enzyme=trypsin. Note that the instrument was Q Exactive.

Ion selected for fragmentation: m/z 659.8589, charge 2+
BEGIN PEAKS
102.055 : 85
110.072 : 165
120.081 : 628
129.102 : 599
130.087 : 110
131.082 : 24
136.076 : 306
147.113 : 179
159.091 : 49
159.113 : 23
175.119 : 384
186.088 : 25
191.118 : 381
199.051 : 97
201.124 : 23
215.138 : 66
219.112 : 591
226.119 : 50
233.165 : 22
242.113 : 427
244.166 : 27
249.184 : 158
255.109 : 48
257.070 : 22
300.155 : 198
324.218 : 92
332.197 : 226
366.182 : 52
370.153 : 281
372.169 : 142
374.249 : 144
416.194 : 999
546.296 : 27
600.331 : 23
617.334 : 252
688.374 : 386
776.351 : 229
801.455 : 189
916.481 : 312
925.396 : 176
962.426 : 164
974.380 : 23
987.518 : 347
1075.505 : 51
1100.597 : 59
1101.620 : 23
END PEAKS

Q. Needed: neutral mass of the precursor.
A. From (m/z − 1.00728) × 2 we get 1317.703 Da.

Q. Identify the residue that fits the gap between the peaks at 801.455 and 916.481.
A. A gap of 115.026 fits aspartate (D), residue mass 115.027.

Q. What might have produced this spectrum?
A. AFLADLAAGDAKR (99%)

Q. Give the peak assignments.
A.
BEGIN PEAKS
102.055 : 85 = ?
110.072 : 165 = ?
120.081 : 628 = Imm-F
129.102 : 599 = ?
130.087 : 110 = ?
131.082 : 24 = ?
136.076 : 306 = ?
147.113 : 179 = ?
159.091 : 49 = ?
159.113 : 23 = ?
175.119 : 384 = y1
186.088 : 25 = ?
191.118 : 381 = a2
199.051 : 97 = ?
201.124 : 23 = ?
215.138 : 66 = ?
219.112 : 591 = b2
226.119 : 50 = ?
233.165 : 22 = ?
242.113 : 427 = ?
244.166 : 27 = ?
249.184 : 158 = ?
255.109 : 48 = ?
257.070 : 22 = ?
300.155 : 198 = LAD internal
324.218 : 92 = ?
332.197 : 226 = b3
366.182 : 52 = ?
370.153 : 281 = ?
372.169 : 142 = ?
374.249 : 144 = y3
416.194 : 999 = ?
546.296 : 27 = y5
600.331 : 23 = ?
617.334 : 252 = y6
688.374 : 386 = y7
776.351 : 229 = ?
801.455 : 189 = y8
916.481 : 312 = y9
925.396 : 176 = ?
962.426 : 164 = ?
974.380 : 23 = ?
987.518 : 347 = y10
1075.505 : 51 = ?
1100.597 : 59 = y11
1101.620 : 23 = ?
END PEAKS

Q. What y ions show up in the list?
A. y1, y3, y5, y6, y7, y8, y9, y10 and y11.

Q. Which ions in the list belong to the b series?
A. b2 and b3.

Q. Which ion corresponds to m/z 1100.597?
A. The ion y11 gives the peak at m/z 1100.597; it corresponds to the last 11 residues (LADLAAGDAKR), charge 1+.